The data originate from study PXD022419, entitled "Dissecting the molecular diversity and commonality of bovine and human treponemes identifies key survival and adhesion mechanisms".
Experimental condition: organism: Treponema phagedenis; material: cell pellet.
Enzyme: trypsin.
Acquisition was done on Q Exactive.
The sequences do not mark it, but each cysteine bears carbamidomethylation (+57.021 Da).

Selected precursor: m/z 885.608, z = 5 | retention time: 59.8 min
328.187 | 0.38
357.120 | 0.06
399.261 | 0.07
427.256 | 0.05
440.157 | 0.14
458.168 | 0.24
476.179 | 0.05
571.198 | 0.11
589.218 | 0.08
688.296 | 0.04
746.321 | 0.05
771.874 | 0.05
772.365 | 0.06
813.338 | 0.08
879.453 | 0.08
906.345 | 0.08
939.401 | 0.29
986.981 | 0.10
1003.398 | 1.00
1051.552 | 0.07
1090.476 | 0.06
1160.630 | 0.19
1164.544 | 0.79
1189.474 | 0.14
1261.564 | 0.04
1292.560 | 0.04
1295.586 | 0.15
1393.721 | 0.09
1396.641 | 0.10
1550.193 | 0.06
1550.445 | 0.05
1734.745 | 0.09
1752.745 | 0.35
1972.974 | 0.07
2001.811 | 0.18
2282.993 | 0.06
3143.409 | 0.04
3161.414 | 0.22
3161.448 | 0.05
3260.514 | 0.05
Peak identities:
ion	m/z
b3	328.187
a4	399.261
b4	427.256
y6	746.321
y7	906.345
y8-CH4SO	939.401
y8	1003.398
b11	1164.544
y9	1189.474
y17	2001.811
y20	2282.993
y28-H2O	3143.409
y28	3161.414
y29	3260.514
Peptide matches:
  VLDVMGTDGEFVPCLHSVGKPLAPGQTDEGQWPCADM[Oxidation]EHK (probable, 90%)
PTMs: oxidation on M37
Molecular formula: C190H291N51O63S4
Calculated monoisotopic mass: 4423.0018 Da
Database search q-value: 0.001
Protein: Phosphoenolpyruvate carboxykinase [GTP] (pckG, A0A0B7H049)
Protein positions: 156-195